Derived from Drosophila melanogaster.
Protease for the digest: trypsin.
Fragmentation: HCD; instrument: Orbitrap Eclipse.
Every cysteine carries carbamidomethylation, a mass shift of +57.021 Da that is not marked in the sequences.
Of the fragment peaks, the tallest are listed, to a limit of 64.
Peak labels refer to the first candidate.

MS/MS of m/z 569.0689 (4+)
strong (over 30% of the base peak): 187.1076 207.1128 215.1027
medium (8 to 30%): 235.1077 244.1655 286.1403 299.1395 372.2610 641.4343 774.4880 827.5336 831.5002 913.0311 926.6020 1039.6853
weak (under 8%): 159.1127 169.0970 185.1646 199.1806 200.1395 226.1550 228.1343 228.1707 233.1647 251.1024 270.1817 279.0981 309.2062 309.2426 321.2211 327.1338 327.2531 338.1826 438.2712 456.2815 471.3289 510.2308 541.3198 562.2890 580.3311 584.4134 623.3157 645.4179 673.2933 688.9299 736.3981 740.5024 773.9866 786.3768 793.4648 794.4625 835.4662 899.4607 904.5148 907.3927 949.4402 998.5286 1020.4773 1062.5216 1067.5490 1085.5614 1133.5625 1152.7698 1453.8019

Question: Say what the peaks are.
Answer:
y(2) +PK 244.1655
y(3) +K 372.2610
y(4) +V 471.3289
y(5) +L 584.4134
y(6) +G 641.4343
y(6)++ 321.2211
y(7) +V 740.5024
y(8) +S 827.5336
y(9) +V 926.6020
y(10) +I 1039.6853
y(11) +L 1152.7698
y(12)++ +H 645.4179
y(13)++ +S 688.9299
y(15)++ +GL 773.9866
y(16)++ +D 831.5002
y(17)++ +Y 913.0311
b(2) +DV 215.1027
b(3) +A 286.1403
y(2)-H2O 226.1550
y(17)-NH3++ 904.5148
a(2) 187.1076
int AY-CO 207.1128
int VK 228.1707
int AY 235.1077
int YD-CO 251.1024
int VGL 270.1817
int YD 279.0981
int YY-CO 299.1395
int YY 327.1338
int LSH 338.1826
y(15)++ isotope 774.4880

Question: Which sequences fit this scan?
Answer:
1. DVAYYDGLSHLIVSVGLVKPK 0.99

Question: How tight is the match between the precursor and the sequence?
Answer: Compared with the calculated m/z (569.0690), the error amounts to -0.1 ppm.